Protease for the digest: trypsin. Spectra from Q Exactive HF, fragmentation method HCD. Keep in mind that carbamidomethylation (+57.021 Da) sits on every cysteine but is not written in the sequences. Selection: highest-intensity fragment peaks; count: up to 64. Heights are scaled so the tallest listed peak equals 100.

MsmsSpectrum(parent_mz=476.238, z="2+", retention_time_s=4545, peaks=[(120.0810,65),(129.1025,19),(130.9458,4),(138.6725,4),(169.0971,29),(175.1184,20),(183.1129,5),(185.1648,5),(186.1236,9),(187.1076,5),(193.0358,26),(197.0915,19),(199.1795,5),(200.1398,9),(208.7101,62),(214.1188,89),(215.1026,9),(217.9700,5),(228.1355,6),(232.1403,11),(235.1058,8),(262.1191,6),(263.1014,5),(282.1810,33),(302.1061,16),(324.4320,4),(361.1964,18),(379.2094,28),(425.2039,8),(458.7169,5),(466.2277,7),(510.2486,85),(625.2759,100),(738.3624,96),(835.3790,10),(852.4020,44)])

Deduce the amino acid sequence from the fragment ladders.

Precursor (2+) at m/z 476.238: neutral mass 950.461 Da.

y series, C-terminal residue first, counted from water plus a proton (19.018):
y1 175.1184: +156.1006 = R
y2 232.1403: +57.0219 = G
y3 379.2094: +147.0691 = F
y4 510.2486: +131.0392 = M
y5 625.2759: +115.0273 = D
y6 738.3624: +113.0865 = L/I
y7 852.4020: +114.0396 = N
Interval from the last y ion to the full peptide (MH+): 99.07 = V

Record: peptide VNIDMFGR, matched; mass 950.464 Da, calculated. These steps cannot tell L from I.

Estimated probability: 99%
Matched peaks:
* 625.2759 = y5
* 738.3624 = y6
* 214.1188 = b2
* 510.2486 = y4
* 120.0810 = Imm-F
* 852.4020 = y7
* 379.2094 = y3
* 175.1184 = y1
* 197.0915 = b2-17
* 361.1964 = y3-18
* 232.1403 = y2
* 835.3790 = y7-17
* 200.1398 = int(NI-28)
* 186.1236 = a2
* 425.2039 = b4-17
* 228.1355 = int(NI)